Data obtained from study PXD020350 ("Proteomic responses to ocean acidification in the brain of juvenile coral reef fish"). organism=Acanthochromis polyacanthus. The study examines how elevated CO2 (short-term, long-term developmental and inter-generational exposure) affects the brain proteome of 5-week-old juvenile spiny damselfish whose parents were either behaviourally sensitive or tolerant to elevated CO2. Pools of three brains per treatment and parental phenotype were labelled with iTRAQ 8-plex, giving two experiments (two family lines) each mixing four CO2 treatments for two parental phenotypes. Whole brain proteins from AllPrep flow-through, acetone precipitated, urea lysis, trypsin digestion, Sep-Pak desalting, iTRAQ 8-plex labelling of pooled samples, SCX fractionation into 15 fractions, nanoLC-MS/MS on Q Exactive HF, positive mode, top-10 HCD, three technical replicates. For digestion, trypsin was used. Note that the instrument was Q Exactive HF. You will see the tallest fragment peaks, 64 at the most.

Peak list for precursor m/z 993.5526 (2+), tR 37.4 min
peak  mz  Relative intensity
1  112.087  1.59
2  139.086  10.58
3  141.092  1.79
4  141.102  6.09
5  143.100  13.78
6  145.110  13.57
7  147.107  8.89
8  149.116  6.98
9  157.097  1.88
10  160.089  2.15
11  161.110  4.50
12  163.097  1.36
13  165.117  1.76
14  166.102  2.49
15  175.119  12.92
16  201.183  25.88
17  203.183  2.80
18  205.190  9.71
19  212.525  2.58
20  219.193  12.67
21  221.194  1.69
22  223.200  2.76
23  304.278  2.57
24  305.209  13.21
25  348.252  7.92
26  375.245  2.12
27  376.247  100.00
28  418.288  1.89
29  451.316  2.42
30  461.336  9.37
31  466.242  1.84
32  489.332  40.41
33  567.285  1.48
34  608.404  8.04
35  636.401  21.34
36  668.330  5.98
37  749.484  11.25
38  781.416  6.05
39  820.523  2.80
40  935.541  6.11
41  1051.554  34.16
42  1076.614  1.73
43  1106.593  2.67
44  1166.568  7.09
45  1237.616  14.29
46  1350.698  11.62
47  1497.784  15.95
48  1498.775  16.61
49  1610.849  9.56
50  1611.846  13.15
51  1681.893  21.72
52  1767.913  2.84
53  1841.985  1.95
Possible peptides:
1. (itraq8)-AIFLADGNVLTTGFSR: 99%
PTMs: an iTRAQ 8-plex tag on the N-terminus | Theoretical neutral mass: 1985.0889 Da | Bond coverage: 12 of 15 | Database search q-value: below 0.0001 | Residues the ladder does not order: G7-N8, G13-S15
Annotation: 175.119 -> y_1 | 466.242 -> y_4 | 567.285 -> y_5 | 668.330 -> y_6 | 781.416 -> y_7 | 1051.554 -> y_10 | 1166.568 -> y_11 | 1237.616 -> y_12 | 1350.698 -> y_13 | 1497.784 -> y_14 | 1610.849 -> y_15 | 376.247 -> b_1 | 489.332 -> b_2 | 636.401 -> b_3 | 749.484 -> b_4 | 820.523 -> b_5 | 935.541 -> b_6 | 1106.593 -> b_8 | 348.252 -> a_1 | 461.336 -> a_2 | 608.404 -> a_3 | 112.087 -> immonium R-NH3 | 305.209 -> tag ion | 1498.775 -> y_14 M+1 | 1611.846 -> y_15 M+1